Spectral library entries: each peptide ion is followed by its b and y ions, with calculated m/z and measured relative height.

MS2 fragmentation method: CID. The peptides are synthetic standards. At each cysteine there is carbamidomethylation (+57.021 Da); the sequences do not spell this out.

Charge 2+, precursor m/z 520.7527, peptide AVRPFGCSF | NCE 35
166.086 / 23% = y1
171.113 / 5% = b2
212.637 / 1% = b4 2+
253.118 / 34% = y2
286.171 / 1% = b5 2+
314.682 / 1% = b6 2+
327.214 / 100% = b3
394.697 / 13% = b7 2+
413.149 / 8% = y3
424.267 / 6% = b4
435.700 / 8% = y7 2+
438.213 / 67% = b8 2+
470.170 / 11% = y4
485.234 / 5% = y8 2+
571.335 / 16% = b5
617.239 / 1% = y5
628.357 / 12% = b6
714.292 / 100% = y6
788.387 / 54% = b7
870.393 / 22% = y7
875.419 / 46% = b8

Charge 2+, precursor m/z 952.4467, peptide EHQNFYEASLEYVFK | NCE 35
267.109 / 1% = b2
294.181 / 8% = y2
393.250 / 8% = y3
395.167 / 12% = b3
509.210 / 9% = b4
510.215 / 1% = b8 2+
556.313 / 28% = y4
610.273 / 10% = b10 2+
656.279 / 20% = b5
685.356 / 27% = y5
698.345 / 4% = y11 2+
755.367 / 4% = y12 2+
756.326 / 5% = b12 2+
798.440 / 22% = y6
819.342 / 30% = b6
819.396 / 30% = y13 2+
885.472 / 63% = y7
887.925 / 27% = y14 2+
956.509 / 14% = y8
1019.422 / 17% = b8
1085.551 / 70% = y9
1106.454 / 7% = b9
1219.538 / 7% = b10
1248.615 / 100% = y10
1348.580 / 11% = b11
1395.683 / 29% = y11
1509.726 / 39% = y12
1511.644 / 9% = b12
1610.712 / 13% = b13
1637.785 / 41% = y13
1757.781 / 2% = b14

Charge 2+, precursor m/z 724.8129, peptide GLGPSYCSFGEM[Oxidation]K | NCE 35
228.134 / 1% = b3
294.148 / 3% = y2
325.187 / 1% = b4
357.660 / 1% = y6 2+
412.219 / 1% = b5
423.191 / 1% = y3
437.675 / 1% = y7 2+
480.212 / 9% = y4
519.207 / 1% = y8 2+
575.282 / 4% = b6
611.249 / 47% = y10 2+
627.281 / 5% = y5
639.760 / 100% = y11 2+
696.302 / 3% = y12 2+
714.313 / 11% = y6
735.313 / 1% = b7
822.345 / 1% = b8
874.343 / 24% = y7
969.413 / 3% = b9
1026.435 / 1% = b10
1037.407 / 11% = y8
1124.439 / 5% = y9
1155.478 / 3% = b11
1221.491 / 3% = y10
1278.513 / 5% = y11
1302.513 / 2% = b12

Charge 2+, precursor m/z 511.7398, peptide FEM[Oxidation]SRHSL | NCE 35
219.134 / 17% = y2
277.118 / 23% = b2
300.167 / 1% = y5 2+
334.147 / 1% = b5 2+
356.193 / 13% = y3
373.684 / 39% = y6 2+
402.677 / 30% = b6 2+
424.154 / 7% = b3
438.206 / 16% = y7 2+
446.193 / 100% = b7 2+
599.326 / 23% = y5
667.287 / 14% = b5
746.361 / 34% = y6
804.346 / 29% = b6
875.404 / 2% = y7
891.378 / 1% = b7

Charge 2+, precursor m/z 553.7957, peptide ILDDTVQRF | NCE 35
166.086 / 1% = y1
227.175 / 24% = b2
322.187 / 20% = y2
342.202 / 10% = b3
383.198 / 1% = y6 2+
440.712 / 2% = y7 2+
450.246 / 28% = y3
457.229 / 16% = b4
471.256 / 38% = b8 2+
497.254 / 6% = y8 2+
549.314 / 7% = y4
558.277 / 1% = b5
650.362 / 13% = y5
657.345 / 10% = b6
765.389 / 16% = y6
785.404 / 8% = b7
880.416 / 100% = y7
941.505 / 5% = b8
993.500 / 6% = y8

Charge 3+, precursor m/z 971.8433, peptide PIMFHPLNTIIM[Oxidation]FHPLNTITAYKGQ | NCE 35
313.660 / 1% = b5 2+
332.193 / 9% = y3
334.174 / 1% = y6 2+
342.185 / 4% = b3
441.240 / 1% = y8 2+
475.749 / 1% = b8 2+
489.253 / 4% = b4
495.256 / 7% = y4
498.261 / 1% = y9 2+
526.273 / 2% = b9 2+
566.293 / 6% = y5
582.815 / 1% = b10 2+
603.330 / 1% = y11 2+
626.312 / 32% = b5
639.357 / 2% = b11 2+
667.341 / 10% = y6
671.859 / 5% = y12 2+
712.875 / 11% = b12 2+
723.365 / 1% = b6
745.394 / 8% = y13 2+
780.425 / 3% = y7
786.409 / 6% = b13 2+
818.911 / 4% = y14 2+
836.449 / 4% = b7
854.939 / 39% = b14 2+
875.453 / 6% = y15 2+
881.473 / 12% = y8
903.465 / 10% = b15 2+
950.492 / 86% = b8
960.007 / 7% = b16 2+
982.519 / 1% = y17 2+
995.516 / 5% = y9
1017.029 / 13% = b17 2+
1039.541 / 5% = y18 2+
1051.539 / 3% = b9
1067.552 / 15% = b18 2+
1108.600 / 3% = y10
1124.094 / 22% = b19 2+
1144.609 / 100% = y20 2+
1164.623 / 4% = b10
1174.618 / 17% = b20 2+
1205.652 / 63% = y11
1210.137 / 51% = b21 2+
1213.138 / 17% = y21 2+
1277.708 / 14% = b11
1286.673 / 13% = y22 2+
1291.669 / 91% = b22 2+
1342.711 / 7% = y12
1352.193 / 8% = y23 2+
1355.716 / 12% = b23 2+
1408.735 / 1% = y24 2+
1424.743 / 3% = b12
1489.780 / 2% = y13
1571.811 / 7% = b13
1636.815 / 1% = y14
1708.870 / 3% = b14
1749.899 / 1% = y15
1862.983 / 1% = y16

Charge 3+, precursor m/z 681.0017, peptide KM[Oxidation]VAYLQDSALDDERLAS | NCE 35
276.138 / 1% = b2
288.161 / 1% = y5 2+
290.171 / 1% = y3
305.157 / 1% = b5 2+
361.699 / 2% = b6 2+
375.206 / 1% = b3
403.188 / 1% = y7 2+
446.243 / 5% = b4
446.272 / 5% = y4
459.730 / 3% = y8 2+
483.242 / 3% = b8 2+
495.249 / 2% = y9 2+
526.758 / 7% = b9 2+
538.765 / 4% = y10 2+
562.276 / 13% = b10 2+
575.315 / 11% = y5
596.278 / 5% = y11 2+
609.307 / 7% = b5
618.818 / 32% = b11 2+
660.307 / 10% = y12 2+
676.332 / 1% = b12 2+
690.342 / 3% = y6
716.849 / 3% = y13 2+
722.391 / 5% = b6
733.845 / 6% = b13 2+
798.367 / 6% = b14 2+
798.381 / 6% = y14 2+
805.369 / 11% = y7
833.900 / 2% = y15 2+
850.449 / 6% = b7
876.417 / 38% = b15 2+
883.434 / 5% = y16 2+
918.453 / 9% = y8
932.959 / 100% = b16 2+
956.951 / 18% = y17 2+
965.476 / 5% = b8
968.478 / 32% = b17 2+
989.490 / 1% = y9
1052.508 / 2% = b9
1076.522 / 1% = y10
1123.545 / 6% = b10
1191.549 / 1% = y11
1236.629 / 1% = b11
1351.656 / 1% = b12
1595.726 / 1% = b14
1595.755 / 1% = y14

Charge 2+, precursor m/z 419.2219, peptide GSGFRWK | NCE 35
145.061 / 9% = b2
147.113 / 7% = y1
202.082 / 1% = b3
253.130 / 1% = b5 2+
318.684 / 7% = y4 2+
333.192 / 10% = y2
346.169 / 2% = b6 2+
347.195 / 100% = y5 2+
349.151 / 1% = b4
390.711 / 61% = y6 2+
489.293 / 18% = y3
505.252 / 21% = b5
636.362 / 17% = y4
691.331 / 32% = b6
693.383 / 59% = y5
780.415 / 1% = y6

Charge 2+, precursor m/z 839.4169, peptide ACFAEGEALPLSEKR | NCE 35
303.214 / 5% = y2
379.143 / 5% = b3
432.257 / 3% = y3
450.181 / 3% = b4
457.277 / 1% = y8 2+
519.289 / 8% = y4
550.309 / 2% = y10 2+
579.223 / 5% = b5
614.830 / 3% = y11 2+
632.373 / 4% = y5
636.245 / 1% = b6
650.349 / 7% = y12 2+
723.883 / 19% = y13 2+
729.425 / 100% = y6
765.287 / 6% = b7
803.898 / 7% = y14 2+
842.509 / 1% = y7
913.547 / 26% = y8
949.408 / 17% = b9
1042.589 / 9% = y9
1046.461 / 1% = b10
1099.611 / 38% = y10
1159.545 / 2% = b11
1228.653 / 13% = y11
1246.577 / 1% = b12
1299.690 / 7% = y12
1375.620 / 2% = b13
1446.759 / 3% = y13
1503.715 / 2% = b14

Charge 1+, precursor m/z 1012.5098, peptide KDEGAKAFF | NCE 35
313.155 / 1% = y2
373.172 / 5% = b3
384.192 / 1% = y3
430.193 / 1% = b4
501.230 / 13% = b5
512.287 / 9% = y4
583.324 / 3% = y5
629.325 / 45% = b6
640.345 / 13% = y6
700.362 / 35% = b7
769.388 / 25% = y7
847.431 / 100% = b8
884.415 / 22% = y8

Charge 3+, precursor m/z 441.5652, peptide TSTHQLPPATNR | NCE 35
175.119 / 2% = y1
189.087 / 1% = b2
214.100 / 1% = b4 2+
231.127 / 1% = y4 2+
278.130 / 1% = b5 2+
279.653 / 4% = y5 2+
289.162 / 1% = y2
290.135 / 1% = b3
328.180 / 100% = y6 2+
334.672 / 10% = b6 2+
383.198 / 46% = b7 2+
384.722 / 1% = y7 2+
390.210 / 9% = y3
427.194 / 1% = b4
431.725 / 8% = b8 2+
448.751 / 1% = y8 2+
461.247 / 5% = y4
467.243 / 5% = b9 2+
517.281 / 1% = y9 2+
517.767 / 1% = b10 2+
555.252 / 1% = b5
558.299 / 40% = y5
567.804 / 6% = y10 2+
574.788 / 1% = b11 2+
611.320 / 2% = y11 2+
655.352 / 12% = y6
668.336 / 36% = b6
765.389 / 1% = b7
768.436 / 1% = y7
896.495 / 1% = y8
933.479 / 1% = b9
1034.526 / 1% = b10

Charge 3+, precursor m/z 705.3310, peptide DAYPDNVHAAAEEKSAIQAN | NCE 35
204.098 / 1% = y2
332.156 / 3% = y3
350.135 / 8% = b3
366.206 / 1% = y7 2+
430.727 / 1% = y8 2+
445.241 / 3% = y4
447.187 / 1% = b4
495.249 / 1% = y9 2+
516.278 / 1% = y5
527.733 / 1% = b10 2+
530.767 / 1% = y10 2+
562.214 / 2% = b5
563.252 / 2% = b11 2+
566.286 / 2% = y11 2+
601.804 / 2% = y12 2+
603.310 / 4% = y6
670.334 / 4% = y13 2+
676.257 / 5% = b6
692.294 / 5% = b13 2+
719.868 / 1% = y14 2+
731.405 / 2% = y7
756.342 / 4% = b14 2+
775.326 / 1% = b7
799.858 / 4% = b15 2+
834.403 / 2% = y16 2+
835.376 / 17% = b16 2+
860.447 / 2% = y8
882.929 / 100% = y17 2+
891.918 / 28% = b17 2+
912.385 / 1% = b8
955.948 / 41% = b18 2+
964.461 / 9% = y18 2+
983.422 / 4% = b9
989.490 / 1% = y9
991.466 / 94% = b19 2+
999.979 / 1% = y19 2+
1054.459 / 1% = b10
1060.527 / 1% = y10
1125.496 / 1% = b11
1131.564 / 1% = y11
1202.601 / 1% = y12
1254.539 / 1% = b12
1339.660 / 1% = y13
1383.581 / 1% = b13
1667.798 / 1% = y16

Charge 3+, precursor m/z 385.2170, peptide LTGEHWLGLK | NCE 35
147.113 / 1% = y1
159.113 / 1% = y3 2+
215.139 / 9% = b2
269.635 / 1% = b5 2+
272.160 / 1% = b3
308.694 / 1% = y5 2+
317.218 / 1% = y3
362.674 / 1% = b6 2+
377.224 / 3% = y6 2+
401.203 / 1% = b4
419.216 / 1% = b7 2+
430.302 / 1% = y4
441.745 / 1% = y7 2+
470.256 / 100% = y8 2+
504.269 / 1% = b9 2+
520.780 / 45% = y9 2+
538.262 / 1% = b5
616.382 / 2% = y5
724.341 / 1% = b6
753.441 / 1% = y6
837.425 / 1% = b7
894.447 / 1% = b8

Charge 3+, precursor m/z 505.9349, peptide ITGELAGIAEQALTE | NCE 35
148.060 / 3% = y1
215.139 / 100% = b2
249.108 / 3% = y2
272.160 / 1% = b3
362.192 / 10% = y3
401.203 / 4% = b4
433.229 / 22% = y4
514.287 / 1% = b5
561.288 / 5% = y5
585.324 / 2% = b6
642.346 / 25% = b7
690.330 / 1% = y6
755.430 / 1% = b8
761.368 / 1% = y7
826.467 / 2% = b9
874.452 / 1% = y8
1083.568 / 1% = b11
1115.594 / 1% = y11